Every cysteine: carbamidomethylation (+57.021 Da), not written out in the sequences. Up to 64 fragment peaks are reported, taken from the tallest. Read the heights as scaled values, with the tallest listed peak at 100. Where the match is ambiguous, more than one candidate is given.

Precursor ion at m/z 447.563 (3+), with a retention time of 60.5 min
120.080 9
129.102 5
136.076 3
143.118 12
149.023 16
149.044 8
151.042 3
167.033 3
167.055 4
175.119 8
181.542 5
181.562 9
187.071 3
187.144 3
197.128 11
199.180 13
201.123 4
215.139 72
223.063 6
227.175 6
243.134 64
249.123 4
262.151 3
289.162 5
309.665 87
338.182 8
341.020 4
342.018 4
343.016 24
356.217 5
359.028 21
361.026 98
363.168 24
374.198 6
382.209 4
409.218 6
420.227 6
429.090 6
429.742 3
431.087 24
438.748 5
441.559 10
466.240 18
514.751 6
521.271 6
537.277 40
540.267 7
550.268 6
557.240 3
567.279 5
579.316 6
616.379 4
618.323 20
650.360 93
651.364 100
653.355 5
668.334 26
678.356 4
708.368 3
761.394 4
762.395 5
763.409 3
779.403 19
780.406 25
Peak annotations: 175.119 -> y1 | 289.162 -> y2 | 540.267 -> y4 | 653.355 -> y5 | 514.751 -> y8²⁺ | 550.268 -> y9²⁺ | 557.240 -> b5-H2O | 441.559 -> precursor-H2O³⁺
Interpretation: QLADM(+15.99)LLNHNR
Est. probability: 60%
Measured neutral mass: 1339.667 Da

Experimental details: Source organism: Mus musculus. Immortalized mouse bone-marrow-derived macrophages were stimulated with hexa-acylated Kdo2-lipid A or tetra-acylated lipid IVa extracellularly, by transfection, or by Pam3CSK4 priming followed by transfection (non-canonical inflammasome stimulation), and profiled by label-free proteomics. These runs are a pilot comparing acyloxyacyl hydrolase (AOAH) knockout and wild-type macrophages under double stimulation with Kdo2-lipid A. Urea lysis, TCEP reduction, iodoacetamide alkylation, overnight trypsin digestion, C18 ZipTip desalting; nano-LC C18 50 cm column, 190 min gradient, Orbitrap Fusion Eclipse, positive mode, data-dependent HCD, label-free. The sample: strain: immortalized bone-marrow-derived macrophages (iBMDM); material: cells; genotype: wild type; treatment: Pam3CSK4 priming then transfected Kdo2-lipid A (double stimulation); time: 6 h priming then 24 h transfection. Digestion of the proteins employed trypsin. Fragmentation = HCD.